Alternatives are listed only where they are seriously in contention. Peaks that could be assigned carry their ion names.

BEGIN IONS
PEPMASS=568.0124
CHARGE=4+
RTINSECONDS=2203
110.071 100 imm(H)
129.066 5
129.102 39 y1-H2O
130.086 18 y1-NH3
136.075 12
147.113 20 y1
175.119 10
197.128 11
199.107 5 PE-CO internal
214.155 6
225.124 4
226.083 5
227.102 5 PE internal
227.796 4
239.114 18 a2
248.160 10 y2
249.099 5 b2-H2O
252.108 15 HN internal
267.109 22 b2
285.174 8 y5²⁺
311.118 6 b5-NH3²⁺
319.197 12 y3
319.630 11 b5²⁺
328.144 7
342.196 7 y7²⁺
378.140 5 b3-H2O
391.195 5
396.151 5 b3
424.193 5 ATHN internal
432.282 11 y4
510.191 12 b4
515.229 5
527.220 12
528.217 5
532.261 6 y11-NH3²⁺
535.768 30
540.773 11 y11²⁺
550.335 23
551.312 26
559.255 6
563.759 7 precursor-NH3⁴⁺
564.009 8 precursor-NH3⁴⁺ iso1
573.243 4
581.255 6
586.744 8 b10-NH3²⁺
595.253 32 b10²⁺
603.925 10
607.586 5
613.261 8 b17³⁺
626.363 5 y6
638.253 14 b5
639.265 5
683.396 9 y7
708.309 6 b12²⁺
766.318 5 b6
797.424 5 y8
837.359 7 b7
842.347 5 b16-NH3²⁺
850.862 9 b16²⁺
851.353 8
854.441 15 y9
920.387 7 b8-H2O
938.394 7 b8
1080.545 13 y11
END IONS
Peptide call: HEENQQATHNPEGNGGHLATK 99%
Formula: C92H141N33O35; Precursor error: -2.8 ppm; Matched intensity: 71%; Cleavages seen: 17 of 20; Source protein: Biorientation of chromosomes in cell division protein 1-like 1 (Bod1l, E9Q6J5); Organism: Mus musculus; Neutral mass: 2268.020 Da; Order not fixed by the main ion series: H1-E2, H9-N10, P11-E12

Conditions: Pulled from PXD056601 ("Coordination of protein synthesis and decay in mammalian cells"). organism=Mus musculus. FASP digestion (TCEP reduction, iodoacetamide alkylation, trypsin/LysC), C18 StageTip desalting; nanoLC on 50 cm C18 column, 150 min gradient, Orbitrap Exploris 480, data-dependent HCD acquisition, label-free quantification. Digestion: trypsin. Measured on Orbitrap Exploris 480 (HCD).